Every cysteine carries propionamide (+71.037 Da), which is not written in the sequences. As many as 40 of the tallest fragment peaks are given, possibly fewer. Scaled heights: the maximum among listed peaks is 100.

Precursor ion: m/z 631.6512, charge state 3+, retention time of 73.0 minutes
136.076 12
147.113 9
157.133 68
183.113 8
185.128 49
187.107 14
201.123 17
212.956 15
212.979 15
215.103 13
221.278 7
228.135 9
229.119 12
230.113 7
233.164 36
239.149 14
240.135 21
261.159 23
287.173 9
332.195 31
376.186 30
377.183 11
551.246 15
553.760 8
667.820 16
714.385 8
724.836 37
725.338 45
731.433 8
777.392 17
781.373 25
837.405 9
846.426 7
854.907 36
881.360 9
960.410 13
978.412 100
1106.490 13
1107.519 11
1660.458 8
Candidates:
1. ALFLDVQKPSQDEW[+31.9898]GK, probability 85%
2. another sequence or form, probability 15%
PTMs: dioxidation on W14 | Intensity explained: 75% | Cleavages seen: 8 of 15 | Precursor neutral mass: 1891.932 Da | Order taken from the database: A1-L2, D5-Q7, S10-D12, E13-G15
Identified fragments:
136.076 12 ?
147.113 9 y1
157.133 68 a2
183.113 8 ?
185.128 49 b2
187.107 14 y2-NH3
201.123 17 int LD-CO
212.956 15 ?
212.979 15 ?
215.103 13 int DV
221.278 7 ?
228.135 9 int VQ
229.119 12 int LD
230.113 7 ?
233.164 36 int LF-CO
239.149 14 ?
240.135 21 ?
261.159 23 int LF
287.173 9 ?
332.195 31 b3
376.186 30 int FLD
377.183 11 ?
551.246 15 y4
553.760 8 y9²⁺
667.820 16 ?
714.385 8 ?
724.836 37 y12²⁺
725.338 45 y12²⁺ M+1
731.433 8 ?
777.392 17 ?
781.373 25 y13²⁺
837.405 9 ?
846.426 7 ?
854.907 36 y14²⁺
881.360 9 y7
960.410 13 y8-H2O
978.412 100 y8
1106.490 13 y9
1107.519 11 ?
1660.458 8 ?

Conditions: Sample from Bos taurus. Conditions of this sample: strain: German Holstein; material: kidney cortex and medulla; medium: total mixed ration, 15% crude protein. Proteins were cut into peptides with trypsin. MS/MS acquired on Q Exactive HF.